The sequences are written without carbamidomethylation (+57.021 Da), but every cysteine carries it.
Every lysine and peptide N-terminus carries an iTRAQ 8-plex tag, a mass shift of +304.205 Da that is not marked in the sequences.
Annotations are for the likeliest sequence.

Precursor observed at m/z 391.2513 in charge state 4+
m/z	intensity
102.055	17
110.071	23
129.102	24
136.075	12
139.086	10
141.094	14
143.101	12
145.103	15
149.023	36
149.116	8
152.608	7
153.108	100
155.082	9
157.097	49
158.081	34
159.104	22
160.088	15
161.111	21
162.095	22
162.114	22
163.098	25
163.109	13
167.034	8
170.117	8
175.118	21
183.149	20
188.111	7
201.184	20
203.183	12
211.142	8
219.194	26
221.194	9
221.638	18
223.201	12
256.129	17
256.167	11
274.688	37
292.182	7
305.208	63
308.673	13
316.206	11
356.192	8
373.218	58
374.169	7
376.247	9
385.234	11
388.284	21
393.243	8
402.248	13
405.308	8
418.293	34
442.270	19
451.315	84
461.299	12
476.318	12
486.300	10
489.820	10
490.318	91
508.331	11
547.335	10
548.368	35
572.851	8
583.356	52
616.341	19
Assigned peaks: 175.118: y1 +R, 373.218: y3 +PT, 486.300: y4 +I, 583.356: y5 +P, 292.182: y5(2+), 508.331: y6(2+) +K, 572.851: y7(2+) +E, 418.293: b1 +L, 547.335: b2 +E, 490.318: b3(2+) +K, 356.192: y3-17, 102.055: imm E
First choice: LEKPIPTR - confident
Molecular formula: C57[13C]14H124N18[15N]2O18
Calculated mass: 1560.9813 Da
Precursor mass error: -3.3 ppm
Explained intensity: 24%
Bonds covered: 6 of 7
Protein: Aconitate hydratase B (PHATRDRAFT_26290, B7FUR4)
Position in protein: 840-847
Organism: Phaeodactylum tricornutum
Order not shown by the fragments: P6-T7

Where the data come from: The sample is from Phaeodactylum tricornutum. Sample details: material: cells. Protease used: trypsin. Mass spectrometer used: LTQ Orbitrap Velos.